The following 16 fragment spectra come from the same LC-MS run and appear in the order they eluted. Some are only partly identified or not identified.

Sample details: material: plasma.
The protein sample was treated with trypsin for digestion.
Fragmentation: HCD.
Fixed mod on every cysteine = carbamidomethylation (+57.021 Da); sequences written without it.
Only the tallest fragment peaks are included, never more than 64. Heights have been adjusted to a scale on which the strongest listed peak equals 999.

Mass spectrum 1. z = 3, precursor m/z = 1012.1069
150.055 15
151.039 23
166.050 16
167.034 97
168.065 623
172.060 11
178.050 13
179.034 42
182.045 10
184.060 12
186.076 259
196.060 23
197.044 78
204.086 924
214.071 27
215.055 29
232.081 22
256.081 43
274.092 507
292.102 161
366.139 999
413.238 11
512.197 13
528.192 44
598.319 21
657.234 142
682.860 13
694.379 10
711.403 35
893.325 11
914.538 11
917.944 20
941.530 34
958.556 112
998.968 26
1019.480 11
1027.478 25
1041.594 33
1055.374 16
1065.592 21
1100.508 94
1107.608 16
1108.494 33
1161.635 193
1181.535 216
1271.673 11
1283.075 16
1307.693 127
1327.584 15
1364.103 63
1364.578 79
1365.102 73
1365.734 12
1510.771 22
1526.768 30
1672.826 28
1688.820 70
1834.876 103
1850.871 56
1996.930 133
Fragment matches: HexNAc-2H2O oxonium at 168.07, HexNAc-H2O oxonium at 186.08, HexNAc oxonium at 204.09, NeuAc-H2O oxonium at 274.09, NeuAc oxonium at 292.10, HexHexNAc oxonium at 366.14, b4 at 413.24, Hex2HexNAc oxonium at 528.19, b6 at 598.32, HexHexNAcNeuAc oxonium at 657.23, Y2 2+ at 682.86, b7-NH3 at 694.38, b7 at 711.40, Y0 at 958.56, Y1 at 1161.64, Y3 at 1526.77, Y4 at 1688.82, Y5 at 1850.87
Proposed sequence: TPLTANITK carrying about 2076 Da of N-glycan of unsettled composition - strong

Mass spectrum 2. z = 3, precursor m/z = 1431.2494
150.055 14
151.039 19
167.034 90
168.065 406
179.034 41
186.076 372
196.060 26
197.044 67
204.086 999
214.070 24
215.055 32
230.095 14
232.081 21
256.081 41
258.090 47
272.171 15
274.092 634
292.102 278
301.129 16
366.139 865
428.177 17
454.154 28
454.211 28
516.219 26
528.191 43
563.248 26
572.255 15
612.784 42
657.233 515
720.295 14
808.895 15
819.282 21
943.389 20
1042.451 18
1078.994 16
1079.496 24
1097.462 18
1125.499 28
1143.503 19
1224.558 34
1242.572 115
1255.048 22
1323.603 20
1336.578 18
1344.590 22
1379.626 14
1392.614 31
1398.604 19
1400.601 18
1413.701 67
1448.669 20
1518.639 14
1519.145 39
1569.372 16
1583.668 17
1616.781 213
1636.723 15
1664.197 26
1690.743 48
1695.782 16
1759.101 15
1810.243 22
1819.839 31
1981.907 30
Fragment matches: no assignments
Proposed sequence: no peptide assigned

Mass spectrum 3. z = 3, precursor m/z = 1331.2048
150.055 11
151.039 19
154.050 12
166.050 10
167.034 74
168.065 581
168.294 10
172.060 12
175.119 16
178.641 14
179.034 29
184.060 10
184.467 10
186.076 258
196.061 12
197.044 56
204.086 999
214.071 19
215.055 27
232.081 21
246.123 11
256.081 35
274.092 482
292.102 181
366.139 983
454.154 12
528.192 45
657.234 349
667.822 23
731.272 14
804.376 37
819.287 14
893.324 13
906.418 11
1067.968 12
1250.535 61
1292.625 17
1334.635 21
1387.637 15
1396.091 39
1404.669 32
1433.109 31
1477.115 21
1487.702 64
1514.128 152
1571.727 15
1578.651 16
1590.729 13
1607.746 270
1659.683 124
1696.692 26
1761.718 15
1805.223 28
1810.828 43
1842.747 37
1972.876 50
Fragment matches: no assignments
Proposed sequence: no peptide assigned

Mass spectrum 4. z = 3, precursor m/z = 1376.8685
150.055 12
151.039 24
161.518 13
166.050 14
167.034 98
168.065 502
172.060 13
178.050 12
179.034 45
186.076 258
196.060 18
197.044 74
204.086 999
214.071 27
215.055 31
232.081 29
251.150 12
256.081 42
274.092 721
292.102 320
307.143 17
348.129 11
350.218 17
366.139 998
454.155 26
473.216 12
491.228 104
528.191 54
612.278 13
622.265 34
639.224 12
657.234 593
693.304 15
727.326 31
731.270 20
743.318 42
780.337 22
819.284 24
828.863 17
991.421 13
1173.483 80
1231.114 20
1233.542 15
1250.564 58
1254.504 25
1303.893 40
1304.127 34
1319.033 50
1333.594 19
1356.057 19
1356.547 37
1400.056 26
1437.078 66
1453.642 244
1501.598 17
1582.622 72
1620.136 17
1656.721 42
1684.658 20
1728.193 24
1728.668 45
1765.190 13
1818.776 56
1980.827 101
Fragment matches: HexNAc-2H2O oxonium at 168.07, HexNAc-H2O oxonium at 186.08, HexNAc oxonium at 204.09, NeuAc-H2O oxonium at 274.09, NeuAc oxonium at 292.10, y2 at 307.14, HexHexNAc oxonium at 366.14, y4-H2O at 473.22, y4 at 491.23, Hex2HexNAc oxonium at 528.19, b6-NH3 at 612.28, y5 at 622.27, HexHexNAcNeuAc oxonium at 657.23, y6 at 693.30, Y1 2+ at 727.33, b7-NH3 at 743.32, y7 at 780.34, Y2 2+ at 828.86, Y0 at 1250.56, Y1 at 1453.64, Y2 at 1656.72, Y3 at 1818.78, Y4 at 1980.83
Proposed sequence: LGNWSAMPSCK carrying about 2878 Da of N-glycan of unsettled composition - strong

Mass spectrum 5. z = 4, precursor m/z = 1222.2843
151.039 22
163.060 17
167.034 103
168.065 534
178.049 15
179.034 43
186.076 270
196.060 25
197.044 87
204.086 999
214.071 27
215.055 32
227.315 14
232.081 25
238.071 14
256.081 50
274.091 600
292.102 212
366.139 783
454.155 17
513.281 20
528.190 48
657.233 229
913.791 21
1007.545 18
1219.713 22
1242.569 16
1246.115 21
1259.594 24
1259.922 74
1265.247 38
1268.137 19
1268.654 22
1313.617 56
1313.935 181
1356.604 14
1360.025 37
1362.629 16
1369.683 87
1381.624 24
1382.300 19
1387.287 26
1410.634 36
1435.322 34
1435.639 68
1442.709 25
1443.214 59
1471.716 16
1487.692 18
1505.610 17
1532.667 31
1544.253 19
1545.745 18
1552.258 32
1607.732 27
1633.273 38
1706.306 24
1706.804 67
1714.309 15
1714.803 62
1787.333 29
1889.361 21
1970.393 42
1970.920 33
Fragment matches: no assignments
Proposed sequence: no peptide assigned

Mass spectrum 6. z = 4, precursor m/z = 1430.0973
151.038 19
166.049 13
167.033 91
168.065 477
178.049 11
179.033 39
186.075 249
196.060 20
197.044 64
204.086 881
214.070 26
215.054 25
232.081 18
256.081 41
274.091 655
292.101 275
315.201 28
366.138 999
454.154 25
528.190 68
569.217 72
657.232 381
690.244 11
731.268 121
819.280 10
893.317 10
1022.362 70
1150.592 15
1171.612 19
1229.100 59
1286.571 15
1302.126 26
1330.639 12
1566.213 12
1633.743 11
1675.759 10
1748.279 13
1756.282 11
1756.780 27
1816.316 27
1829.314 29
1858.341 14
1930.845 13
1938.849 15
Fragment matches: no assignments
Proposed sequence: unassigned

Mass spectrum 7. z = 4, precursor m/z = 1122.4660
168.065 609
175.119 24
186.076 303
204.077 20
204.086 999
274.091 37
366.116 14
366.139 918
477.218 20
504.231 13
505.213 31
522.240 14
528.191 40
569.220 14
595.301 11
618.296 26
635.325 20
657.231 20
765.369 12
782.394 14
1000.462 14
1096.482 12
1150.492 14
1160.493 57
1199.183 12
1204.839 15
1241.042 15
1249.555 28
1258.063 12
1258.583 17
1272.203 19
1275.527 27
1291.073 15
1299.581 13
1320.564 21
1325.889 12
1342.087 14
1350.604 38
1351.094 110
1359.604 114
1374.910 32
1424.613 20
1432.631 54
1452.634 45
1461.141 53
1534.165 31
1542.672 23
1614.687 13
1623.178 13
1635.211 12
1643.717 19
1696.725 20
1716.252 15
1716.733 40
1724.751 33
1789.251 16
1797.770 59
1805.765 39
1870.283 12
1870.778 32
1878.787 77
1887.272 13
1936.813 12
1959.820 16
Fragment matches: HexNAc-2H2O oxonium at 168.07, y1 at 175.12, HexNAc-H2O oxonium at 186.08, HexNAc oxonium at 204.09, HexHexNAc oxonium at 366.14, b4-H2O at 504.23, b4-NH3 at 505.21, b4 at 522.24, Hex2HexNAc oxonium at 528.19, y4 at 595.30, b5-NH3 at 618.30, b5 at 635.33, b6-NH3 at 765.37, b6 at 782.39, y8 at 1000.46, y9 at 1160.49, Y0 2+ at 1258.06, y10 at 1275.53, Y1 2+ at 1359.60, Y1+Fuc 2+ at 1432.63, Y2 2+ at 1461.14, Y2+Fuc 2+ at 1534.17, Y4 2+ at 1623.18
Proposed sequence: QQQHLFGSNVTDCSGNFCLFR plus an N-glycan near 1972 Da; its composition is open - strong

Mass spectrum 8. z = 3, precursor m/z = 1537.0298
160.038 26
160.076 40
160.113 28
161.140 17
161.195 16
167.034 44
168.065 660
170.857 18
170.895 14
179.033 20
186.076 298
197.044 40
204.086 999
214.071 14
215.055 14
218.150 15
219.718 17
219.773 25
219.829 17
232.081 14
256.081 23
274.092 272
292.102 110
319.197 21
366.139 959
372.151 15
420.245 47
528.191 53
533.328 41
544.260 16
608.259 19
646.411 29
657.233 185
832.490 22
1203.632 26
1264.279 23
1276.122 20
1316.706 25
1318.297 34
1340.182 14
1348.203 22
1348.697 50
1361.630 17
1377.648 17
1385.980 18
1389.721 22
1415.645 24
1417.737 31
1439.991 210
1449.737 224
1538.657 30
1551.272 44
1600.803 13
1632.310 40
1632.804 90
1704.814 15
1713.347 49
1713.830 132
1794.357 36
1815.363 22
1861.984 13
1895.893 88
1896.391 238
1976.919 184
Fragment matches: HexNAc-2H2O oxonium at 168.07, HexNAc-H2O oxonium at 186.08, HexNAc oxonium at 204.09, y2 at 218.15, NeuAc-H2O oxonium at 274.09, NeuAc oxonium at 292.10, y3 at 319.20, HexHexNAc oxonium at 366.14, internal NEQ at 372.15, y4 at 420.25, Hex2HexNAc oxonium at 528.19, y5 at 533.33, b5-CH4SO at 544.26, b5 at 608.26, y6 at 646.41, HexHexNAcNeuAc oxonium at 657.23, y7 at 832.49, y10 at 1203.63, y11 at 1316.71, Y0 2+ at 1348.20, Y0 2+ isotope at 1348.70, Y1 2+ at 1449.74, Y2 2+ at 1551.27, Y3 2+ at 1632.31, Y3 2+ isotope at 1632.80, Y5 2+ at 1794.36
Proposed sequence: M[Oxidation]VSHHN[Glycan:HexNAc4Hex5NeuAc1]LTTGATLINEQWLLTTAK - strong

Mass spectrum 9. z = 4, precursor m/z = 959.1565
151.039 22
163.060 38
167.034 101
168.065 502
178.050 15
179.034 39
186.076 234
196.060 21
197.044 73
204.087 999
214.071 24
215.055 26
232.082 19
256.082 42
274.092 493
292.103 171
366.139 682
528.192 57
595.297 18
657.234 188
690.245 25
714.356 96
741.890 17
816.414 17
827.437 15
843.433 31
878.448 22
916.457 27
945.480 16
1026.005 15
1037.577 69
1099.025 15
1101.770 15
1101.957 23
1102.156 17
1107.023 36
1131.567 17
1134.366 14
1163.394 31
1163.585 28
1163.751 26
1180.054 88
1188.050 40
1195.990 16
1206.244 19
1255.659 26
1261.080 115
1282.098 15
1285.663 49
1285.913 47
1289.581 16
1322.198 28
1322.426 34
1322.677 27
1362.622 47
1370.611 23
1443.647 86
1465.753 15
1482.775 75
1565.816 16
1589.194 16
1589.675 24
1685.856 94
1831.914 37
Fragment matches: HexNAc-2H2O oxonium at 168.07, HexNAc-H2O oxonium at 186.08, HexNAc oxonium at 204.09, NeuAc-H2O oxonium at 274.09, NeuAc oxonium at 292.10, HexHexNAc oxonium at 366.14, Hex2HexNAc oxonium at 528.19, HexHexNAcNeuAc oxonium at 657.23, y6 at 714.36, Y0 2+ at 741.89, y7 at 827.44, Y1 2+ at 843.43, Y1+Fuc 2+ at 916.46, Y3 2+ at 1026.01, y9 at 1037.58, Y4 2+ at 1107.02, Y5 2+ at 1188.05, y11 at 1255.66, Y0 at 1482.78, Y1 at 1685.86, Y1+Fuc at 1831.91
Proposed sequence: N[Glycan:HexNAc4Hex5Fuc1NeuAc2]LSMPLLPADFHK - strong

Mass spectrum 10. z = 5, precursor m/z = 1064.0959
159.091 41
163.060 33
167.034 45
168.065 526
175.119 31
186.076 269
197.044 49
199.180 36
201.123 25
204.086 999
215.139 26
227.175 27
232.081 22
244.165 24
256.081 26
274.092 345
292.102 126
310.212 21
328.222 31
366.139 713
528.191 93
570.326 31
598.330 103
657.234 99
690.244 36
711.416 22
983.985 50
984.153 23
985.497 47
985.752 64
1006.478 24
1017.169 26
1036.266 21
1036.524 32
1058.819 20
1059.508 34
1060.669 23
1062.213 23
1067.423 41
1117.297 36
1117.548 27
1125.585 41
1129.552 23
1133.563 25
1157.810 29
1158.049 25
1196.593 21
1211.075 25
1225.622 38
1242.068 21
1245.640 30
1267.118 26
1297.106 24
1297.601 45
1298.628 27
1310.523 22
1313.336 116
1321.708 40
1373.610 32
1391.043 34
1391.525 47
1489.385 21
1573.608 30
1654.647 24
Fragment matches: no assignments
Proposed sequence: none found

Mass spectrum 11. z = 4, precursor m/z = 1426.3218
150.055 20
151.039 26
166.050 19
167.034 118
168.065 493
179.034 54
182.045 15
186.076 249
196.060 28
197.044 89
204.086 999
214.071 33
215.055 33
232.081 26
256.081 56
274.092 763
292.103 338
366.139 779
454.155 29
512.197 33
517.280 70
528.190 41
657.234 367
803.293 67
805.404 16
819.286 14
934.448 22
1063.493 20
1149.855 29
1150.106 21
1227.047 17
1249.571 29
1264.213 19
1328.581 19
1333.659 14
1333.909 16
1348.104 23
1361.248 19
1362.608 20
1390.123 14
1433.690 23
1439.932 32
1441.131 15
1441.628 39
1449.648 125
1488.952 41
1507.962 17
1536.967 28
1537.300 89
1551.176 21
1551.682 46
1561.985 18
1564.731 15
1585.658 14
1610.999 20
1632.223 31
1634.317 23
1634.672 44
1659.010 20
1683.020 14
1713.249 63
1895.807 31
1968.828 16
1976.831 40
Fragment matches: HexNAc-2H2O oxonium at 168.07, HexNAc-H2O oxonium at 186.08, HexNAc oxonium at 204.09, NeuAc-H2O oxonium at 274.09, NeuAc oxonium at 292.10, HexHexNAc oxonium at 366.14, HexHexNAcFuc oxonium at 512.20, y4 at 517.28, Hex2HexNAc oxonium at 528.19, HexHexNAcNeuAc oxonium at 657.23, y6 at 805.40, y7 at 934.45, y8 at 1063.49, y20 2+ at 1227.05, y9 at 1249.57, Y0 2+ at 1348.10, y11 at 1433.69, Y1 2+ at 1449.65, Y2 2+ at 1551.18, Y2 2+ isotope at 1551.68, y12 at 1564.73, Y3 2+ at 1632.22, Y4 2+ at 1713.25
Proposed sequence: ELPGVCN[Glycan:HexNAc5Hex6Fuc1NeuAc3]ETMMALWEECKPCLK - strong

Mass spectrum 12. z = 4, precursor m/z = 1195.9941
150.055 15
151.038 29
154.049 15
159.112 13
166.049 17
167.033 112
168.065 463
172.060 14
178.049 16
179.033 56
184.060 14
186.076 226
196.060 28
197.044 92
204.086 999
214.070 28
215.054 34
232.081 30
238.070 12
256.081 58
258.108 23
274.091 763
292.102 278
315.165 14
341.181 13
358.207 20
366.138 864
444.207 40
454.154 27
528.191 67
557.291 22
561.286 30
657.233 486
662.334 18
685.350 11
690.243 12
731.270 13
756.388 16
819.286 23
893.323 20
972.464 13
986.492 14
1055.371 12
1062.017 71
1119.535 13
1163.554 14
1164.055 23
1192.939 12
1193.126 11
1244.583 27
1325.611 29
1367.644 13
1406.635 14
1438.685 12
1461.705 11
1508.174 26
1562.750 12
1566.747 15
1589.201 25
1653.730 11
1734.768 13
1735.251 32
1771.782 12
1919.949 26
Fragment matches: a2 at 159.11, HexNAc-2H2O oxonium at 168.07, HexNAc-H2O oxonium at 186.08, HexNAc oxonium at 204.09, internal QE at 258.11, NeuAc-H2O oxonium at 274.09, NeuAc oxonium at 292.10, b3 at 315.17, y3-NH3 at 341.18, y3 at 358.21, HexHexNAc oxonium at 366.14, b4 at 444.21, Hex2HexNAc oxonium at 528.19, b5 at 557.29, HexHexNAcNeuAc oxonium at 657.23, b6 at 685.35, b7 at 756.39, b9-H2O at 986.49, Y1 2+ at 1062.02, Y2 2+ at 1163.55, Y2 2+ isotope at 1164.06, Y3 2+ at 1244.58, Y4 2+ at 1325.61, Y5 2+ at 1406.64, b12 at 1461.71, b13 at 1562.75, Y0 at 1919.95
Proposed sequence: SVQEIQATFFYFTPN[Glycan:HexNAc5Hex6NeuAc3]K - strong

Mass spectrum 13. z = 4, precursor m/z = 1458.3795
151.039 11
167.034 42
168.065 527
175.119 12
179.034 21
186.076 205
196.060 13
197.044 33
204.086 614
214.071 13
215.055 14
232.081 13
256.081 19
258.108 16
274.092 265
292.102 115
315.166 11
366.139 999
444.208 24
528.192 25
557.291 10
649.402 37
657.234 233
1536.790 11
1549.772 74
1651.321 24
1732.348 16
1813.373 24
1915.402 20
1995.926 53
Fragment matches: HexNAc-2H2O oxonium at 168.07, y1 at 175.12, HexNAc-H2O oxonium at 186.08, HexNAc oxonium at 204.09, internal QE at 258.11, NeuAc-H2O oxonium at 274.09, NeuAc oxonium at 292.10, b3 at 315.17, HexHexNAc oxonium at 366.14, b4 at 444.21, Hex2HexNAc oxonium at 528.19, b5 at 557.29, y5 at 649.40, HexHexNAcNeuAc oxonium at 657.23, Y1 2+ at 1549.77, Y2 2+ at 1651.32, Y3 2+ at 1732.35, Y4 2+ at 1813.37
Proposed sequence: SVQEIQATFFYFTPN[Glycan:HexNAc6Hex7NeuAc2]KTEDTIFLR - strong

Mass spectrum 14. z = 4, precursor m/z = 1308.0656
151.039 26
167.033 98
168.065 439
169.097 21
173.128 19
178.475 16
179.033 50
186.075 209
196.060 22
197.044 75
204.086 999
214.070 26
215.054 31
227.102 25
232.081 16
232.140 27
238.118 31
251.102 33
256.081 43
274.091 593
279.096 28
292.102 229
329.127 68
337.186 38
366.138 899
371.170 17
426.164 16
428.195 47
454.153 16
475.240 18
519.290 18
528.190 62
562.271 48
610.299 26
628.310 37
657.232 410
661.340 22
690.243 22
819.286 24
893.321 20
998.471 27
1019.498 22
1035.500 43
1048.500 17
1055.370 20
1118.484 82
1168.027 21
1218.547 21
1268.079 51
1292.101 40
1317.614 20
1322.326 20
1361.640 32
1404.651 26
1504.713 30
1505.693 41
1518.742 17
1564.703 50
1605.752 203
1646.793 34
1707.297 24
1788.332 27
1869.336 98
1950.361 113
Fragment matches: HexNAc-2H2O oxonium at 168.07, internal PA at 169.10, a2 at 173.13, HexNAc-H2O oxonium at 186.08, HexNAc oxonium at 204.09, y2 at 232.14, NeuAc-H2O oxonium at 274.09, NeuAc oxonium at 292.10, internal PAC at 329.13, HexHexNAc oxonium at 366.14, internal PWS at 371.17, internal PACV at 428.20, y4 at 475.24, Hex2HexNAc oxonium at 528.19, y5 at 562.27, b6-H2O at 610.30, b6 at 628.31, HexHexNAcNeuAc oxonium at 657.23, y6 at 661.34, b9 at 998.47, y9 at 1035.50, b13 at 1518.74, Y1 2+ at 1605.75, b14 at 1646.79, Y2 2+ at 1707.30, Y4 2+ at 1869.34, Y5 2+ at 1950.36
Proposed sequence: SIPACVPWSPYLFQPNDTCIVSGWGR, glycosylated (about 2222 Da of glycan, composition uncertain) - strong

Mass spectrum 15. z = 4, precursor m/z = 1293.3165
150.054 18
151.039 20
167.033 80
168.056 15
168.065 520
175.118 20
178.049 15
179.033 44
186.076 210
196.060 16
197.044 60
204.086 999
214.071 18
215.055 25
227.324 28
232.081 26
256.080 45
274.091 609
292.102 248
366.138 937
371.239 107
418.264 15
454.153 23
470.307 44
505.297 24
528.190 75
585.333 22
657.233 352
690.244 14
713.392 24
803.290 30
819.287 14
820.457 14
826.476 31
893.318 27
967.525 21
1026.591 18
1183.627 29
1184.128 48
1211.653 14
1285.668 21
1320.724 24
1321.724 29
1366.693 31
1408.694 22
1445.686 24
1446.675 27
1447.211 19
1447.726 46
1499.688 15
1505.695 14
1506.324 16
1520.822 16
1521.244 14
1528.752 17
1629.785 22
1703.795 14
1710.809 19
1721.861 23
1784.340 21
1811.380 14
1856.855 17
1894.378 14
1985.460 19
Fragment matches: HexNAc-2H2O oxonium at 168.07, y1 at 175.12, HexNAc-H2O oxonium at 186.08, HexNAc oxonium at 204.09, NeuAc-H2O oxonium at 274.09, NeuAc oxonium at 292.10, HexHexNAc oxonium at 366.14, y3 at 371.24, y4 at 470.31, Hex2HexNAc oxonium at 528.19, y5 at 585.33, HexHexNAcNeuAc oxonium at 657.23, y6 at 713.39, y7 at 826.48, y9 at 1026.59, Y1 2+ at 1183.63, Y1 2+ isotope at 1184.13, y11 at 1320.72, y11 isotope at 1321.72, Y4 2+ at 1447.21
Proposed sequence: VSN[Glycan:HexNAc5Hex6Fuc1NeuAc3]QTLSLFFTVLQDVPVR - strong

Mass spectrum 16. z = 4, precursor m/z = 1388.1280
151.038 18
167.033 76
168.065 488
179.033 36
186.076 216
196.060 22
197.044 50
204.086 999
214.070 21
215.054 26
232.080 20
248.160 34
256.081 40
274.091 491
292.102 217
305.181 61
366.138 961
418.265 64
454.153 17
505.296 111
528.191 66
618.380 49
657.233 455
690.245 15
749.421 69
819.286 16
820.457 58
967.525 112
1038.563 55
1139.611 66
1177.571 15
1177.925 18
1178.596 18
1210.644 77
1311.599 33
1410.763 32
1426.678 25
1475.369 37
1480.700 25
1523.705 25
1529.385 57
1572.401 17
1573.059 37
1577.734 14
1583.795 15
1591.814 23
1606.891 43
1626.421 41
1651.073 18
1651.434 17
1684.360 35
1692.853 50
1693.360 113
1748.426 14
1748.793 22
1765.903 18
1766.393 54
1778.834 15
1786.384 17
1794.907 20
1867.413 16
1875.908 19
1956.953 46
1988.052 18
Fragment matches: HexNAc-2H2O oxonium at 168.07, HexNAc-H2O oxonium at 186.08, HexNAc oxonium at 204.09, y2 at 248.16, NeuAc-H2O oxonium at 274.09, NeuAc oxonium at 292.10, y3 at 305.18, HexHexNAc oxonium at 366.14, y4 at 418.27, y5 at 505.30, Hex2HexNAc oxonium at 528.19, y6 at 618.38, HexHexNAcNeuAc oxonium at 657.23, y7 at 749.42, y8 at 820.46, y9 at 967.53, y10 at 1038.56, y11 at 1139.61, y12 at 1210.64, y14 at 1410.76, y16 at 1606.89, Y1 2+ at 1692.85, Y1 2+ isotope at 1693.36, Y2+Fuc 2+ at 1867.41, y19 at 1988.05
Proposed sequence: QLAHQSNSTNIFFSPVSIATAFAMLSLGTK plus an N-glycan near 2368 Da; its composition is open - strong